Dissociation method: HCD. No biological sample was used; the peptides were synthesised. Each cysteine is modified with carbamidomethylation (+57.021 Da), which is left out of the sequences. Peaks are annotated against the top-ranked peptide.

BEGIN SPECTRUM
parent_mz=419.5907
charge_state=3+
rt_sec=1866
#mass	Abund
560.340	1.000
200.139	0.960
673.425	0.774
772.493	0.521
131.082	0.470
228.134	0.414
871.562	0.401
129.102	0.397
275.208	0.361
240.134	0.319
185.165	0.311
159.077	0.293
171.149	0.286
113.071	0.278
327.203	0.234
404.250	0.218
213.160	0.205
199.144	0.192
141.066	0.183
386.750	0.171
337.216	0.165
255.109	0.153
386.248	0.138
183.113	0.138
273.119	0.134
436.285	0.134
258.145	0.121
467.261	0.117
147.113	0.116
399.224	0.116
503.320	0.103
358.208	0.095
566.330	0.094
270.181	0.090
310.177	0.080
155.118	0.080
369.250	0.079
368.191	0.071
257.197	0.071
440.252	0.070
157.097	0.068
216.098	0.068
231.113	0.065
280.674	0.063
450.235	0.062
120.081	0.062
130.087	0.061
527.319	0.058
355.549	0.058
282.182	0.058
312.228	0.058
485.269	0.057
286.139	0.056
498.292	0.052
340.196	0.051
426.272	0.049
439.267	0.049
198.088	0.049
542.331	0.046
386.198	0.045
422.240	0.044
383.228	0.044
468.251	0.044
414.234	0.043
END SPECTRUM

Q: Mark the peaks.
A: y1-H2O (129.102), y1-NH3 (130.087), a2 (131.082), b2-H2O (141.066), y1 (147.113), int GV (157.097), b2 (159.077), int VV-CO (171.149), int IV-CO (185.165), int TN-H2O (198.088), int VV (199.144), int NI-CO (200.139), int IV (213.160), int TN (216.098), int NI (228.134), int EK-H2O (240.134), b3-H2O (255.109), y2-H2O (257.197), int EK (258.145), int VLG (270.181), b3 (273.119), y2 (275.208), y5 2+ (280.674), int GVE (286.139), int IVV (312.228), int NIV (327.203), y6 2+ (337.216), b4-H2O (368.191), int VVLG (369.250), y7 2+ (386.750), int LGVE (399.224), y3 (404.250), int GVEK (414.234), int NIVV (426.272), y8 2+ (436.285), b5-H2O (467.261), b5 (485.269), y4 (503.320), y5-H2O (542.331), y5 (560.340), b6-H2O (566.330), y6 (673.425), y7 (772.493), y8 (871.562)

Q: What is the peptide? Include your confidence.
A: GTNIVVLGVEKK
Confidence in the match: firm

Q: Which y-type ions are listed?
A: y1, y2, y3, y4, y5, y6, y7 and y8.